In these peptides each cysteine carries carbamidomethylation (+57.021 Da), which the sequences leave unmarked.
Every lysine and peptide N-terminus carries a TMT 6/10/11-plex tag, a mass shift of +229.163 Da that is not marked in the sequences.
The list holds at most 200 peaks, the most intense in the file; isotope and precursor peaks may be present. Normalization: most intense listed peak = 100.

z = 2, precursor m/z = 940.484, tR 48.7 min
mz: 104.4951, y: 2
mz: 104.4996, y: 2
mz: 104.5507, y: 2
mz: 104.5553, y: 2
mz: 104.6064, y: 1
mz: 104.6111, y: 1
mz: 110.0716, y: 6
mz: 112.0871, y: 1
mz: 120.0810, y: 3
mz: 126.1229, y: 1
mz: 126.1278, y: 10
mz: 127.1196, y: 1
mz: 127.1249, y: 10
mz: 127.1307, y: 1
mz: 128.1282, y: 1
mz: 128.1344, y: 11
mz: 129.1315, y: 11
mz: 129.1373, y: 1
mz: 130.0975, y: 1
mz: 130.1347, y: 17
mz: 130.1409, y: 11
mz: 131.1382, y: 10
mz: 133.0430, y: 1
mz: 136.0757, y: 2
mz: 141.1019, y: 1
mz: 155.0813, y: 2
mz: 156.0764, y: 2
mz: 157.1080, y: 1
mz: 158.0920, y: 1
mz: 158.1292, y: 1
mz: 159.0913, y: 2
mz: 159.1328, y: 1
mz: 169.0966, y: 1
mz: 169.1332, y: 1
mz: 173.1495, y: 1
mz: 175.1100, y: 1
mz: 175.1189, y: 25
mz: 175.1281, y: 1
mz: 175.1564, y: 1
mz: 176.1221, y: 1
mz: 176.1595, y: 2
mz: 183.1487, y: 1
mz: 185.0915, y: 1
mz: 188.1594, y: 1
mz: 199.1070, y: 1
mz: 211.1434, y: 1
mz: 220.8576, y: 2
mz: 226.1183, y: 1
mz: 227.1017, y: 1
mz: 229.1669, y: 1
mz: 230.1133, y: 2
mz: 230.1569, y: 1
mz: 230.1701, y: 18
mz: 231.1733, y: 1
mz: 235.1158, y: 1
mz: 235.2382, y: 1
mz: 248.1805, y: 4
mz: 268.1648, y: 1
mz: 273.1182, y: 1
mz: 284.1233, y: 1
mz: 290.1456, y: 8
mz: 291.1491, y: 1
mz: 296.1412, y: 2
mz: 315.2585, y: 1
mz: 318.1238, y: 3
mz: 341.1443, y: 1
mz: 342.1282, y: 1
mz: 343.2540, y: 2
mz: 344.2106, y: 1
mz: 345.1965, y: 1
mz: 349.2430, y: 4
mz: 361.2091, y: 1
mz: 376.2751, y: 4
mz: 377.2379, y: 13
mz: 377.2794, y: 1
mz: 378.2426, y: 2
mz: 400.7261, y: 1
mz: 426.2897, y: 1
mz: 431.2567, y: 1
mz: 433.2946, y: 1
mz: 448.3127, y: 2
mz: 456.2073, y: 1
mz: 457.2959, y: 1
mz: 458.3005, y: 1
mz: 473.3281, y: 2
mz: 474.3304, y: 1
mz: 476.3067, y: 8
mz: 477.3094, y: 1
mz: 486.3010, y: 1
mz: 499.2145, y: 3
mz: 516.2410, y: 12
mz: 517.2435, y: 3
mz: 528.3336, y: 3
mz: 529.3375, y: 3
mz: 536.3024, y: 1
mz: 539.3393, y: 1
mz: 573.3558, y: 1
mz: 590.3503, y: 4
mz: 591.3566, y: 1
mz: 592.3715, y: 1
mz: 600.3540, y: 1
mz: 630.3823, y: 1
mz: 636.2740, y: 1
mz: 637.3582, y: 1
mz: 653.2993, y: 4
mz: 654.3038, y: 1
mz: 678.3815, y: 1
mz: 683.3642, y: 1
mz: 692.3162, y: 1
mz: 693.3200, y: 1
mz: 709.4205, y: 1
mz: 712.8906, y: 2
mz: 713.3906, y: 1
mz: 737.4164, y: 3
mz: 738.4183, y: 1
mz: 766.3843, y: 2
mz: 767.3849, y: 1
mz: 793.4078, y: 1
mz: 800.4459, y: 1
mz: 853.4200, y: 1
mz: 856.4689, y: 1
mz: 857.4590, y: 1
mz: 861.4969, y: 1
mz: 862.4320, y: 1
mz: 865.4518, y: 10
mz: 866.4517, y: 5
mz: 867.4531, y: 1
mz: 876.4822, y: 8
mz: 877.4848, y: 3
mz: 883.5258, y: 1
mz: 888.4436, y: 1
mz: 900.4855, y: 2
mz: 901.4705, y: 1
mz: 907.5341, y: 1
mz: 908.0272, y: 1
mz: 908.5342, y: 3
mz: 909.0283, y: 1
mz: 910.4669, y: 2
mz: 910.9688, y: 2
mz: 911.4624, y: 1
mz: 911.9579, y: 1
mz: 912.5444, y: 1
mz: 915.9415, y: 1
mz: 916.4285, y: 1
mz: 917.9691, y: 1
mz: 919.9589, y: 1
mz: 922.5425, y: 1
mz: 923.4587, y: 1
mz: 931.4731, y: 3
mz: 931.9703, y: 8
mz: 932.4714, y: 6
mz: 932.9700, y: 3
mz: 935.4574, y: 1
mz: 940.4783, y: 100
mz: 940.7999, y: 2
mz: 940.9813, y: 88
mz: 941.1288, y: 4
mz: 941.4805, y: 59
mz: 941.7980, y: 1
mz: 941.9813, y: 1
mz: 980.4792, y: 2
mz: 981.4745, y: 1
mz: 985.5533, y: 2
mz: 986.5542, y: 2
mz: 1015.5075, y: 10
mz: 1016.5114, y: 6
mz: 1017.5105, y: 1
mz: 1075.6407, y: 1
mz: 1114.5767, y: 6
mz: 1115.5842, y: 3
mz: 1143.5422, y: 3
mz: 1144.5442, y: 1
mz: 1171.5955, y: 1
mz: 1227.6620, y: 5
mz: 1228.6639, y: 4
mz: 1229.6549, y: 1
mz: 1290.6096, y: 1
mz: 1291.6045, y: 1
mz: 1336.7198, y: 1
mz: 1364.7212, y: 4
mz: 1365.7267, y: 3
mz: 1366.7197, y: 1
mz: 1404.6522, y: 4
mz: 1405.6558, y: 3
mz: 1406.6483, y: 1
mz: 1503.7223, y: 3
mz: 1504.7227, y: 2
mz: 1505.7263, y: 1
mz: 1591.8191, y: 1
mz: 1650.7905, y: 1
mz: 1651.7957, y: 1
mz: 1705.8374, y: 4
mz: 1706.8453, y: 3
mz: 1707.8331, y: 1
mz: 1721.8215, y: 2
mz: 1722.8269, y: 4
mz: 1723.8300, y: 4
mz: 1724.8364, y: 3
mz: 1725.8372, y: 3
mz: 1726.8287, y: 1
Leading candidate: FVNFYDVIHPEDR
Confidence in the match: 99%
Not ruled out: n/a
Modifications: only the fixed ones; Share of listed intensity explained: 79%; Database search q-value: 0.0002; Precursor neutral mass: 1878.953 Da
Peak assignments: H immonium (110.0716); R-NH3 immonium (112.0871); F immonium (120.0810); tag reporter (126.1229); tag reporter (126.1278); tag reporter (127.1196); tag reporter (127.1249); tag reporter (127.1307); tag reporter (128.1282); tag reporter (128.1344); tag reporter (129.1315); tag reporter (129.1373); tag reporter (130.1347); tag reporter (130.1409); tag reporter (131.1382); Y immonium (136.0757); y1-H2O (157.1080); y1-NH3 (158.0920); y1 (175.1189); y1 13C (176.1221); int(PE-CO) (199.1070); int(PE) (227.1017); cleaved tag (230.1701); cleaved tag 13C (231.1733); y2-NH3 (273.1182); y2 (290.1456); y2 13C (291.1491); int(PED) (342.1282); a1 (349.2430); b1 (377.2379); b1 13C (378.2426); a2 (448.3127); b2-H2O (458.3005); b2 (476.3067); b2 13C (477.3094); y4-NH3 (499.2145); y4 (516.2410); y4 13C (517.2435); b3 (590.3503); b3 13C (591.3566); y5-NH3 (636.2740); y5 (653.2993); y5 13C (654.3038); a4 (709.4205); b4 (737.4164); b4 13C (738.4183); y6 (766.3843); y6 13C (767.3849); b12^2+ (853.4200); y7 (865.4518); y7 13C (866.4517); y7 13C2 (867.4531); b5 (900.4855); precursor-H2O^2+ (931.4731); precursor-NH3^2+ (931.9703); precursor-NH3^2+ 13C (932.4714); precursor-NH3^2+ 13C2 (932.9700); precursor^2+ (940.4783); precursor^2+ 13C (940.9813); precursor^2+ 13C2 (941.4805); precursor^2+ 13C3 (941.9813); y8 (980.4792); y8 13C (981.4745); b6 (1015.5075); b6 13C (1016.5114); b6 13C2 (1017.5105); b7 (1114.5767); b7 13C (1115.5842); y9 (1143.5422); y9 13C (1144.5442); b8 (1227.6620); b8 13C (1228.6639); y10 (1290.6096); y10 13C (1291.6045); a9 (1336.7198); b9 (1364.7212); b9 13C (1365.7267); b9 13C2 (1366.7197); y11 (1404.6522); y11 13C (1405.6558); y11 13C2 (1406.6483); y12 (1503.7223); y12 13C (1504.7227); y12 13C2 (1505.7263); b12 (1705.8374); b12 13C (1706.8453)

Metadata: Material from Oceanidesulfovibrio marinus was analysed. Sample conditions: run type: fraction series; strain: CS1; material: cells. The protease here was trypsin. Instrument and fragmentation method: Q Exactive Plus, HCD.